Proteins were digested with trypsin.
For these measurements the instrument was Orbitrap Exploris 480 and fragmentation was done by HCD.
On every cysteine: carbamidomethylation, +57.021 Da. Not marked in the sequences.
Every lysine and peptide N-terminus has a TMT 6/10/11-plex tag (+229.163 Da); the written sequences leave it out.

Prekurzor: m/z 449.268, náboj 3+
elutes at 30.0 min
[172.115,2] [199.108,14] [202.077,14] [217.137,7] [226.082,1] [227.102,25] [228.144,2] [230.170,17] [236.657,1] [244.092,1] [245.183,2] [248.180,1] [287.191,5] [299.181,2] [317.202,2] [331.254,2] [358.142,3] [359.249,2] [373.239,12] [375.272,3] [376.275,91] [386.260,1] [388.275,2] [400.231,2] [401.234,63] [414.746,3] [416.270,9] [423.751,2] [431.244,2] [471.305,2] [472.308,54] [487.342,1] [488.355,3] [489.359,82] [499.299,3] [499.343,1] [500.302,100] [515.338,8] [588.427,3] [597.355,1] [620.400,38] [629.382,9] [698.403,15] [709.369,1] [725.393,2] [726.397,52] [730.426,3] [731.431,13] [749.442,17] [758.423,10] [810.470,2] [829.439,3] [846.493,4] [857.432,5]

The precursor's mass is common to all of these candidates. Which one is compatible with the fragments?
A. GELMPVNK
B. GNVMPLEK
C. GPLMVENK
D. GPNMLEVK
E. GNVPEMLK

Answer: E

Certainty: near certain
Ion assignments: {"internal PE-CO": 199.108, "internal PE": 227.102, "cleaved tag": 230.170, "y2²⁺": 245.183, "b1": 287.191, "internal PEM": 358.142, "y1-NH3": 359.249, "a2": 373.239, "y1": 376.275, "b2": 401.234, "y5-H2O²⁺": 414.746, "y5²⁺": 423.751, "a3": 472.308, "y2": 489.359, "b3": 500.302, "b4": 597.355, "y3": 620.400, "a5": 698.403, "b5-NH3": 709.369, "b5": 726.397, "y4-H2O": 731.431, "y4": 749.442, "a6": 829.439, "y5": 846.493, "b6": 857.432}
Likely co-fragmented peptide: SVVNEVIK (3+, m/z 449.29): b2 416.270, b3 515.338, y3 588.427, b4 629.382, b5 758.423